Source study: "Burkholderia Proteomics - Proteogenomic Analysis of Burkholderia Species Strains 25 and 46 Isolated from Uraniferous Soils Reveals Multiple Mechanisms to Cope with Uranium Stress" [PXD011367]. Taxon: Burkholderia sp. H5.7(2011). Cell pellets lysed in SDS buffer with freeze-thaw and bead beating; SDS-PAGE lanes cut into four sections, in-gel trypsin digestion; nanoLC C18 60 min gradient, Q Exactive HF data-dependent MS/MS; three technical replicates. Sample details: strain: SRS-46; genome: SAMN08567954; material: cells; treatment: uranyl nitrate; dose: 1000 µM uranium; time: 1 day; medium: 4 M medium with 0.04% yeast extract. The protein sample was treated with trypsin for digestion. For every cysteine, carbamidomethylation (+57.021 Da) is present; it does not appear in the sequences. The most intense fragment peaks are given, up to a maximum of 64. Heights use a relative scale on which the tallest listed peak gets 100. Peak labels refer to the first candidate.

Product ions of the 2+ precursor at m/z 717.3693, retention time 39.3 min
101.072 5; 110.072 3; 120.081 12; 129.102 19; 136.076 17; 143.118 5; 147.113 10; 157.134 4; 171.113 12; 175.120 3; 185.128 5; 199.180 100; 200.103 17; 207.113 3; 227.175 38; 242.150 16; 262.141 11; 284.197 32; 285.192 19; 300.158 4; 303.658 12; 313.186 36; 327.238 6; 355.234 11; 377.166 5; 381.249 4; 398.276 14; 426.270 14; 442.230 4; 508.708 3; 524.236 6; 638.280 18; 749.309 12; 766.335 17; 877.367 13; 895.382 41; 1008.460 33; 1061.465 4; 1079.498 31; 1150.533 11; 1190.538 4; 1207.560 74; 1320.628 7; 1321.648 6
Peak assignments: 101.072 immonium Q | 120.081 immonium F | 129.102 y1-H2O | 143.118 LG-CO internal | 147.113 y1 | 157.134 AI-CO internal | 171.113 LG internal | 185.128 AI internal | 199.180 a2 | 200.103 GAA internal | 227.175 b2 | 242.150 LGA internal | 262.141 y2 | 284.197 b3 | 313.186 LGAA internal | 327.238 a4 | 355.234 b4 | 377.166 y3 | 398.276 a5 | 426.270 b5 | 442.230 AIEQ internal | 524.236 y4 | 638.280 y5 | 749.309 y6-NH3 | 766.335 y6 | 877.367 y7-H2O | 895.382 y7 | 1008.460 y8 | 1079.498 y9 | 1150.533 y10 | 1190.538 y11-NH3 | 1207.560 y11 | 1320.628 y12
Call: ILGAAIEQNFDDK, probability 99%
Backbone bonds with an ion: 12 of 12
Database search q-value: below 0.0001
Source protein: Proline--tRNA ligase (proS, A0A0J5WG24)
Residues: 453-465
Observed mass: 1432.724 Da
Order not fixed by the main ion series: none